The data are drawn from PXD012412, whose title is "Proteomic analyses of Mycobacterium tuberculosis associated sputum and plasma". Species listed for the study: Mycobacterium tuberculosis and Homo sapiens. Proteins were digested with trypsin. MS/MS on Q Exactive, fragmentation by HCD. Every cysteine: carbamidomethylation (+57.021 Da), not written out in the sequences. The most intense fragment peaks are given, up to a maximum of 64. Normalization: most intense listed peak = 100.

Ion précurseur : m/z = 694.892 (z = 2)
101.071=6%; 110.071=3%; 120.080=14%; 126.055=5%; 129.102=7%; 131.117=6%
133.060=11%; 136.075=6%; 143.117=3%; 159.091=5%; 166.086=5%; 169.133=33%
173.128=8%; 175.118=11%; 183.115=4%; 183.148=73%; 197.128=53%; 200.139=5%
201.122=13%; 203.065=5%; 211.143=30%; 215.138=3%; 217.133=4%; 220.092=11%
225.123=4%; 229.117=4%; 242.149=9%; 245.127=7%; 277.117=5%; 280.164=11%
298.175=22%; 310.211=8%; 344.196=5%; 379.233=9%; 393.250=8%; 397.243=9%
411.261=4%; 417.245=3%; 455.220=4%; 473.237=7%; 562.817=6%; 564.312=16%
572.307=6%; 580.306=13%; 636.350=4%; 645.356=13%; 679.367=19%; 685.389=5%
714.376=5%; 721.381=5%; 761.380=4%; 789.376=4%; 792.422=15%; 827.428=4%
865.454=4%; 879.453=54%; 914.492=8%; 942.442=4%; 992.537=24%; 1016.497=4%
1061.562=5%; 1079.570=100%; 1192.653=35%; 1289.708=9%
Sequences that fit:
#1 VPISLSIDRLEF (99%)
Modifications: none
Elemental formula: C64H105N15O19
Theoretical neutral mass: 1387.7711 Da
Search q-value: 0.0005
Taxon: Homo sapiens
Order not fixed by the main ion series: I7-D8, R9-E11
Peak identities: immonium F at 120.080; y1 at 166.086; a2 at 169.133; int IS-CO at 173.128; int PI-CO at 183.148; b2 at 197.128; int IS at 201.122; int PI at 211.143; int ID at 229.117; y2-H2O at 277.117; int PIS-H2O at 280.164; int PIS at 298.175; b3 at 310.211; b4-H2O at 379.233; b4 at 397.243; int PISL at 411.261; y4 at 564.312; y11-H2O^2 at 636.350; y11^2 at 645.356; y6 at 792.422; y7 at 879.453; y8 at 992.537; y9-H2O at 1061.562; y9 at 1079.570; y10 at 1192.653; y11 at 1289.708